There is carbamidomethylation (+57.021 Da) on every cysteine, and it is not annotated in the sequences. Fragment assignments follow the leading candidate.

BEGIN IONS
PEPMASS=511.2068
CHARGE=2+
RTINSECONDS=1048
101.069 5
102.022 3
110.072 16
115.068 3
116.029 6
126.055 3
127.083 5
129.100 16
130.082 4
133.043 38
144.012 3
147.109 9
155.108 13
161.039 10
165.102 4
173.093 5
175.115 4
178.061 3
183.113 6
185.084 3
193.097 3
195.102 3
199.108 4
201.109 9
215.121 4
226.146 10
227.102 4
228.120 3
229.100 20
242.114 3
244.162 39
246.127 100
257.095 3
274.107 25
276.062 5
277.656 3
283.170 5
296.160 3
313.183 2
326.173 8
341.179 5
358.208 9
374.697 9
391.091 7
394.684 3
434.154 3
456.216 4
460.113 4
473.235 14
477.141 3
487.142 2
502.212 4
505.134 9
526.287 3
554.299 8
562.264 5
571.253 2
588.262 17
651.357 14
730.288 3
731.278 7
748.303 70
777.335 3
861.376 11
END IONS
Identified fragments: [(133.043, "a1"), (244.162, "y2"), (246.127, "a2"), (341.179, "y3-NH3"), (358.208, "y3"), (391.091, "int. CDD"), (434.154, "b3"), (473.235, "y4"), (505.134, "int. CDDN"), (588.262, "y5"), (730.288, "y6-H2O"), (861.376, "y7")]
Leading candidate: CLCDDNPK
Match confidence: 99%
Modified residues: only the fixed ones | Calculated mass: 1020.4005 Da | Error: -1.4 ppm | Explained intensity: 40% | Bond coverage: 5 of 7 | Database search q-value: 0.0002 | Protein's organism: Homo sapiens | Observed mass: 1020.399 Da | Peptide ends: one end was not made by the enzyme

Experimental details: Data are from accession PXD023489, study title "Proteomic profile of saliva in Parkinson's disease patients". Sampled organism(s): Homo sapiens. Recorded for this sample: material: saliva. Proteolysis was carried out with trypsin. Measured on Q Exactive.